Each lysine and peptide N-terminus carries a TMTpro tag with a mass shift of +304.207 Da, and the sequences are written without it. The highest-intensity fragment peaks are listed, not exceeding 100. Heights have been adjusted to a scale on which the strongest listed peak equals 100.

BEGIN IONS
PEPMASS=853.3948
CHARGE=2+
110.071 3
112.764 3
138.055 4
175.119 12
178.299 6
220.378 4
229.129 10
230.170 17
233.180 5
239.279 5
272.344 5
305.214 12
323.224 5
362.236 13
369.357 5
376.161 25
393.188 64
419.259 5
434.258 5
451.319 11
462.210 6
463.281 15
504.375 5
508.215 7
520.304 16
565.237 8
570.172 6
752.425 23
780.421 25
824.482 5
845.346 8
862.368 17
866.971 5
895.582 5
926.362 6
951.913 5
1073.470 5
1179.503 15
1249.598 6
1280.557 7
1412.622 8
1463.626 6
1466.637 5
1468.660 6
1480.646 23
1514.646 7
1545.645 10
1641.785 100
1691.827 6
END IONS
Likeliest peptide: GTGPYPSSM(+15.99)DW(+31.99)R (prob. 0.65) / GTGPYP(+15.99)SSMDW(+31.99)R (prob. 0.20)
Protein's organism: Mus musculus
Annotated peaks (top candidate):
| m/z | ion |
|---|---|
| 393.188 | y2 |
| 780.421 | b5 |
| 376.161 | y2-NH3 |
| 752.425 | a5 |
| 862.368 | y7-CH4SO |
| 520.304 | b3 |
| 1179.503 | y10-CH4SO |
| 463.281 | b2 |
| 362.236 | b1 |
| 175.119 | y1 |
| 305.214 | whole tag |
| 1280.557 | y11-CH4SO |
| 508.215 | y3 |
| 926.362 | y7 |
| 1249.598 | b10-CH4SO |

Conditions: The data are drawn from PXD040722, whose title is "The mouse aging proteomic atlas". Sample species: Mus musculus. Sample conditions: strain: C57BL/6J; genotype: wild type; mixed in run: ages 6, 15, 24 and 30 months. Proteolysis was carried out with trypsin. Data acquired on Orbitrap Fusion Lumos.